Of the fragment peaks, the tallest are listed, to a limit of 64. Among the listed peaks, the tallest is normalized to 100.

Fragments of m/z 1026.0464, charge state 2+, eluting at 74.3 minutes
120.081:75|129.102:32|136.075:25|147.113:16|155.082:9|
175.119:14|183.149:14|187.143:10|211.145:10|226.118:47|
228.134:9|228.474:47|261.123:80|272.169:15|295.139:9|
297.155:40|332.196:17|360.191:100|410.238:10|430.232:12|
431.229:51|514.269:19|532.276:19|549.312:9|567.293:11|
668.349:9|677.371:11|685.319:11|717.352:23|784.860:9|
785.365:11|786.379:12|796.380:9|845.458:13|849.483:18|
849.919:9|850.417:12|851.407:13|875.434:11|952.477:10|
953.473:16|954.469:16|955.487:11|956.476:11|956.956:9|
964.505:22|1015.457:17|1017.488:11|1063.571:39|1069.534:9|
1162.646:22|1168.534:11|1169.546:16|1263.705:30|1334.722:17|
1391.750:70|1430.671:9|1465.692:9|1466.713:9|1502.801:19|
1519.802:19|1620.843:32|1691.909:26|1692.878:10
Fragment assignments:
b3 360.191
b2 261.123
F immonium 120.081
y13 1391.750
b4 431.229
y9 1063.571
y15 1620.843
y1-H2O 129.102
y11 1263.705
y16 1691.909
b7 717.352
y8 964.505
y10 1162.646
b5 532.276
b5-H2O 514.269
y14-NH3 1502.801
y14 1519.802
y7 849.483
y12 1334.722
a3 332.196
y1 147.113
Candidate: (+42.01)-AFVATQGATVVDQTTLMKK 0.99
Precursor error: +0.7 ppm | Matched intensity: 56% | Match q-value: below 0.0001 | From protein: Transformation/transcription domain-associated protein (TRRAP, Q9Y4A5) | Location: 2-20 | Organism: Homo sapiens | Precursor neutral mass: 2050.078 Da | Order not shown by the fragments: A1-F2, Q13-K18

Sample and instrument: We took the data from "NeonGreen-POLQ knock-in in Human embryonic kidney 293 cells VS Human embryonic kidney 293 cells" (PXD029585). The sample was obtained from Homo sapiens. The sample: strain: HEK-293T; material: nuclear extract; extract: mNeonGreen-Trap immunoprecipitation. The digestion used trypsin. For these measurements the instrument was Orbitrap Exploris 480 and fragmentation was done by HCD.